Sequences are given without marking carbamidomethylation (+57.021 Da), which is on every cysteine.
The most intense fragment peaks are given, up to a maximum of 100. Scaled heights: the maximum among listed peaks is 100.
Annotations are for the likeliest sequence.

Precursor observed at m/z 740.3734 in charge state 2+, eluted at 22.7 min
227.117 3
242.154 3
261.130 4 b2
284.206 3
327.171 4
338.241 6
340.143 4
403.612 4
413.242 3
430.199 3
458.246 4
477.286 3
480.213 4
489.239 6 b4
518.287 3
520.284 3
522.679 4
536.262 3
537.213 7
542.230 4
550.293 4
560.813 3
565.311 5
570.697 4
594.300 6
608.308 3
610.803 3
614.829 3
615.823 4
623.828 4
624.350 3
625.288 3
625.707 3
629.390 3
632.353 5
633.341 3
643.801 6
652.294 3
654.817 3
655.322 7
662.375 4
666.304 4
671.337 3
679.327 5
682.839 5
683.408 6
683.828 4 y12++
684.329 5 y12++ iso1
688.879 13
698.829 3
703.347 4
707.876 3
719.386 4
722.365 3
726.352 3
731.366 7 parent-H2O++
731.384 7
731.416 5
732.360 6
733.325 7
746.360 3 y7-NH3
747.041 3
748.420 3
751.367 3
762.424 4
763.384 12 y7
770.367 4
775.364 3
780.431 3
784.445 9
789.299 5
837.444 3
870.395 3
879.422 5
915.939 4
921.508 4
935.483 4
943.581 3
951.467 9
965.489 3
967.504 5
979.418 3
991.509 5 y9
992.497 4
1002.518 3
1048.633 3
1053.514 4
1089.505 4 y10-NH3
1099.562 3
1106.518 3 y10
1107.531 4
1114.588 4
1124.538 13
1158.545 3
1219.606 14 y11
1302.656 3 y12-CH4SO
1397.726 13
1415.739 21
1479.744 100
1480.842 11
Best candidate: IM[Oxidation]IDLDGTENKSK, 90%
Modified residues: oxidation on M2 | Calculated monoisotopic mass: 1478.7287 Da | Precursor error: +2.4 ppm | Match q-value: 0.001 | Organism: Escherichia coli | Order not fixed by the main ion series: L5-D6, G7-K13

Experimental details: Organisms in this study: Saccharomyces cerevisiae and Escherichia coli str. K-12 substr. W3110. Conditions of this sample: extract: newly synthesised protein eluate (amino acid-blocked streptavidin beads). The digesting enzyme was trypsin. Source instrument: Bruker Daltonics timsTOF series.